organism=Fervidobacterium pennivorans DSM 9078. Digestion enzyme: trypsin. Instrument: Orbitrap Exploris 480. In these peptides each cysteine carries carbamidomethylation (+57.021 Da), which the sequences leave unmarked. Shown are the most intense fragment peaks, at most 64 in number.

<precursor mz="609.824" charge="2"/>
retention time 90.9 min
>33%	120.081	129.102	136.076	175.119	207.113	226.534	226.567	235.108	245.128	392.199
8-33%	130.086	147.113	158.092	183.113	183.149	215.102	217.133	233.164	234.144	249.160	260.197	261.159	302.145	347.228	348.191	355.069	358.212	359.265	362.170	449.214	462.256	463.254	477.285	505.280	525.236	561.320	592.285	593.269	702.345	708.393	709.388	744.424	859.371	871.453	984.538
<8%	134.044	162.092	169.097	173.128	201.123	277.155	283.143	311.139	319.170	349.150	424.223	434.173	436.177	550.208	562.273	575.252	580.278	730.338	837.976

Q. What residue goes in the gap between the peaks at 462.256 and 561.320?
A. Difference 99.064, in line with valine (V) (residue mass 99.068).

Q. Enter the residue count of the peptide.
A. Peptide length = 10 residues.

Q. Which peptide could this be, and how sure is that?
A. SFLYFVDISK
Conf.: 0.99

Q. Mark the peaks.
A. 207.113 = a2 | 120.081 = imm F | 235.108 = b2 | 136.076 = imm Y | 129.102 = y1-18 | 147.113 = y1 | 871.453 = y7 | 708.393 = y6 | 984.538 = y8 | 462.256 = y4 | 130.086 = y1-17 | 348.191 = b3 | 234.144 = y2 | 362.170 = FVD internal | 561.320 = y5 | 525.236 = YFVD internal | 347.228 = y3 | 424.223 = FLY internal

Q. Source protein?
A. Uncharacterized protein (Ferpe_0322, H9UAC0), residues 148 to 157.

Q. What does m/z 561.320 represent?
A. Ion y5 is the peak at m/z 561.320: the last 5 residues (VDISK), charge 1+.

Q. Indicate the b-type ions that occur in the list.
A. b2 and b3.

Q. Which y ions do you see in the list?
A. y1, y2, y3, y4, y5, y6, y7 and y8.